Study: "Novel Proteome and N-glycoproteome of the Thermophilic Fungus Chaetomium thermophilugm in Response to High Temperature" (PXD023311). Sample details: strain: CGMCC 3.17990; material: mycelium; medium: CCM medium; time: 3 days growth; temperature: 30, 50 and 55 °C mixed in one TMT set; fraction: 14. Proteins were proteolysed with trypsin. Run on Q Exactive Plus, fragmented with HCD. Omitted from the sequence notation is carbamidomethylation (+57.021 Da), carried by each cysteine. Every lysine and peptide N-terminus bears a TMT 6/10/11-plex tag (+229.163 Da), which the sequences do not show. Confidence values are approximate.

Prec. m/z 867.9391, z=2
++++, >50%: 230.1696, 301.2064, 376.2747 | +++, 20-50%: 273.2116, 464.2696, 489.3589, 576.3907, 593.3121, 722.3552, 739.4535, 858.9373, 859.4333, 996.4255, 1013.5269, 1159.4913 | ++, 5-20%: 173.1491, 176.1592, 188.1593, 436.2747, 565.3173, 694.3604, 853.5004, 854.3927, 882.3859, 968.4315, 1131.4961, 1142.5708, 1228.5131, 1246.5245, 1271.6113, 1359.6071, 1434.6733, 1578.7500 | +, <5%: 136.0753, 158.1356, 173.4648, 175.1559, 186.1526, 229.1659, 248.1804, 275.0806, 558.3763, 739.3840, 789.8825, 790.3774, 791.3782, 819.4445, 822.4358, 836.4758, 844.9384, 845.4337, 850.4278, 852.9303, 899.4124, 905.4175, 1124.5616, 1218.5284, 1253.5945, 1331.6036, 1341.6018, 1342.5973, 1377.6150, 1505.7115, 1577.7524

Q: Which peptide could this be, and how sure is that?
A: {"AYEECNYSLK": "99%"}

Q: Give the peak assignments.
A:
* 136.0753 = immonium Y
* 230.1696 = tag ion
* 273.2116 = a1
* 275.0806 = int(CN)
* 301.2064 = b1
* 376.2747 = y1
* 436.2747 = a2
* 464.2696 = b2
* 489.3589 = y2
* 558.3763 = y3-H2O
* 565.3173 = a3
* 576.3907 = y3
* 593.3121 = b3
* 694.3604 = a4
* 722.3552 = b4
* 739.4535 = y4
* 836.4758 = y5-NH3
* 853.5004 = y5
* 854.3927 = a5
* 858.9373 = prec-H2O^2
* 859.4333 = prec-NH3^2
* 882.3859 = b5
* 968.4315 = a6
* 996.4255 = b6
* 1013.5269 = y6
* 1124.5616 = y7-H2O
* 1131.4961 = a7
* 1142.5708 = y7
* 1159.4913 = b7
* 1218.5284 = a8
* 1228.5131 = b8-H2O
* 1246.5245 = b8
* 1253.5945 = y8-H2O
* 1271.6113 = y8
* 1331.6036 = a9
* 1341.6018 = b9-H2O
* 1342.5973 = b9-H2O 13C
* 1359.6071 = b9
* 1434.6733 = y9

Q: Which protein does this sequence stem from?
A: MICOS complex subunit MIC10 (CTHT_0022940, G0S4I4, Chaetomium thermophilum), residues 69 to 78.